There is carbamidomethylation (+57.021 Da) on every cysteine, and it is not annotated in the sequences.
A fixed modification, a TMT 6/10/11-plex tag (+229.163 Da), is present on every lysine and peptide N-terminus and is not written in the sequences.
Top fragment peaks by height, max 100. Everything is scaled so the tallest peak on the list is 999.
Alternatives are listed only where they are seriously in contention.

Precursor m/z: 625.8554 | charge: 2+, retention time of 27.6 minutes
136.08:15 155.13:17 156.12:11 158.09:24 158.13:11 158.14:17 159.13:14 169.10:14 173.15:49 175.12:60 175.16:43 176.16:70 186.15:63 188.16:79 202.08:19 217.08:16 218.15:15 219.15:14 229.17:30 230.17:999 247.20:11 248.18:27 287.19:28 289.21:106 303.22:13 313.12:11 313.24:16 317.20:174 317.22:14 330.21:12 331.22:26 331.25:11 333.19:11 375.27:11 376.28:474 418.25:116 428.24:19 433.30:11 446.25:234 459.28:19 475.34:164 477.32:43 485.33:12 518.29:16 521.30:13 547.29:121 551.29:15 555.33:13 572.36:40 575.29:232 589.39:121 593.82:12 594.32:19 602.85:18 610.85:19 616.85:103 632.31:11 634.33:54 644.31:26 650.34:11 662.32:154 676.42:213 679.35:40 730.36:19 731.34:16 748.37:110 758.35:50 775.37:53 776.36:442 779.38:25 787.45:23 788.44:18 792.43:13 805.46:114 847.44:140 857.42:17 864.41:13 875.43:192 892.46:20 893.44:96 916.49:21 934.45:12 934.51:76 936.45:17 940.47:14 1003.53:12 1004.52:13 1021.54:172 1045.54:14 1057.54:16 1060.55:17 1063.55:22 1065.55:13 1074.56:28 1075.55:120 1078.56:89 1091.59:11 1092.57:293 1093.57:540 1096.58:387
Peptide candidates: {"SEESNVK": "confident, 99%"}
Modified residues: only the fixed ones
Calculated monoisotopic mass: 1249.6920 Da
Intensity explained: 60%
Bonds covered: 6 of 6
Protein match: Breast carcinoma-amplified sequence 1 homolog (Bcas1, Q80YN3)
Location: 504-510
Organism: Mus musculus
Order not fixed by the main ion series: none
Assignments:
ion	m/z
internal-SN	202.08
internal-ES	217.08
whole tag	230.17
a1	289.21
b1	317.20
y1	376.28
a2	418.25
b2-H2O	428.24
b2	446.25
y2	475.34
a3	547.29
y3-NH3	572.36
b3	575.29
y3	589.39
precursor-H2O²⁺	616.85
a4	634.33
b4-H2O	644.31
b4	662.32
y4	676.42
a5	748.37
b5-H2O	758.35
b5	776.36
y5-H2O	787.45
y5-NH3	788.44
y5	805.46
a6	847.44
b6-H2O	857.42
b6	875.43
y6-H2O	916.49
y6	934.51

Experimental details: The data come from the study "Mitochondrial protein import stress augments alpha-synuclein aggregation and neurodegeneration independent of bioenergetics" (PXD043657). Source species: Mus musculus. Sample conditions: material: spinal cord, Triton X-100 insoluble fraction; extract: 0.5% Triton X-100 insoluble fraction. Proteins were proteolysed with trypsin. The mass spectrometer used for acquisition was Orbitrap Fusion Lumos.